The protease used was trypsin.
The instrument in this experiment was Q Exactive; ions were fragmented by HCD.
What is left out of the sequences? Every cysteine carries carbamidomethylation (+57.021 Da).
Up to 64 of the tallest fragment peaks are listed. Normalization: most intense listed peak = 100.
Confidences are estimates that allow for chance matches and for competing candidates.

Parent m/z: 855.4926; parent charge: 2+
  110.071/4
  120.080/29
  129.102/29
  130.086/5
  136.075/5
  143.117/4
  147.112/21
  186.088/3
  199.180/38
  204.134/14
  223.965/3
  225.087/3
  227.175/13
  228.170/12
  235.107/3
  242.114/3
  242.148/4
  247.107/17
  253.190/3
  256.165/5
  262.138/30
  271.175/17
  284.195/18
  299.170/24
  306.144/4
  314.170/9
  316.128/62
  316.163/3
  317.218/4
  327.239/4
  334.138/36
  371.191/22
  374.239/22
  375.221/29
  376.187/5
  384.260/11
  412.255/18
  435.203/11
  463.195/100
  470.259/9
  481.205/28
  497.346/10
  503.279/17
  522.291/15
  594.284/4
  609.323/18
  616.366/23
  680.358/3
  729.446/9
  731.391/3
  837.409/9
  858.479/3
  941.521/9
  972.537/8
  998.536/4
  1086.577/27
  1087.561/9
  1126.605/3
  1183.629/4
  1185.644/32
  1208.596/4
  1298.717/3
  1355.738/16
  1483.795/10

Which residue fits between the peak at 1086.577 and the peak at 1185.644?
It works out to 99.067, which fits valine (V) (residue mass 99.068).

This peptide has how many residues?
A total of 17 residues.

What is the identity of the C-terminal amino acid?
It is lysine (K).

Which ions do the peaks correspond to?
147.112 y1, 204.134 y2, 317.218 y3, 374.239 y4, 503.279 y5, 616.366 y6, 729.446 y7, 858.479 y8, 972.537 y9, 1086.577 y10, 1185.644 y11, 1298.717 y12, 1355.738 y13, 1483.795 y15, 227.175 b2, 284.195 b3, 412.255 b5, 129.102 y1-18, 130.086 y1-17, 199.180 a2, 384.260 a5, 186.088 int GAG, 242.148 int IGA, 299.170 int IGAG, 470.259 int NEII

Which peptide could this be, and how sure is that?
LIGAGIVNNEIIEGLGK
Certainty: 99%

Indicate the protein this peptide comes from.
Centrosomal protein 224 (mtaA, Q1ZXQ8, Dictyostelium discoideum), residues 559 to 575.

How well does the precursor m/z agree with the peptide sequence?
The calculated value is m/z 855.4934, and the resulting error is -1.0 ppm.

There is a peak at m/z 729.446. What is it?
m/z 729.446 represents y7, namely the last 7 residues (IIEGLGK), charge 1+.

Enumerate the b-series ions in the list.
b2, b3 and b5.